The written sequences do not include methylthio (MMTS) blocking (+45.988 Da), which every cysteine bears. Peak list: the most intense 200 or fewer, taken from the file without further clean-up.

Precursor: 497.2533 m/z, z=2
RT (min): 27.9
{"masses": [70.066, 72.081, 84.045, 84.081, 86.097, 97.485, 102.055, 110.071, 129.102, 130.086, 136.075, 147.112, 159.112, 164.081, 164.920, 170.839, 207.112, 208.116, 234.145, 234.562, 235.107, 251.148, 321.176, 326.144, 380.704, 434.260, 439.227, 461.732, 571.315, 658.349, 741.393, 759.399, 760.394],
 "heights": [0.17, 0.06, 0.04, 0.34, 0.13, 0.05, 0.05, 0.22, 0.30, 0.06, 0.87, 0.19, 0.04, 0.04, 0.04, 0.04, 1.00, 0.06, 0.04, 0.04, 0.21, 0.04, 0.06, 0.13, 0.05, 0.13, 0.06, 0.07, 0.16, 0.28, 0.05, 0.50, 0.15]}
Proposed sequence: AYTSHLSSK
Confidence in the match: secure, 99%
Molecular formula: C43H68N12O15
Theoretical neutral mass: 992.4927 Da
Precursor mass error: -0.7 ppm
Share of listed intensity explained: 87%
Backbone bonds with an ion: 8 of 8
From protein: Cytochrome b-c1 complex subunit 10, mitochondrial (QCR10, P37299)
Taxon: Saccharomyces cerevisiae
Measured neutral mass: 992.492 Da
Residues the ladder does not order: none
Matched peaks: y1 = 147.112, y2 = 234.145, y3 = 321.176, y4 = 434.260, y5 = 571.315, y6 = 658.349, y7 = 759.399, y8^2 = 461.732, b2 = 235.107, y1-H2O = 129.102, y1-NH3 = 130.086, y7-H2O = 741.393, a2 = 207.112, int HL = 251.148, int TSH = 326.144, int TSHL = 439.227, K-NH3 immonium = 84.081, L/I immonium = 86.097, H immonium = 110.071, Y immonium = 136.075, a2 13C = 208.116

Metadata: The analysed material came from Saccharomyces cerevisiae. Conditions of this sample: material: whole cell lysate, affinity pulldown eluate; medium: YPD; time: mid-exponential phase. Digest: trypsin. Source instrument: Q Exactive.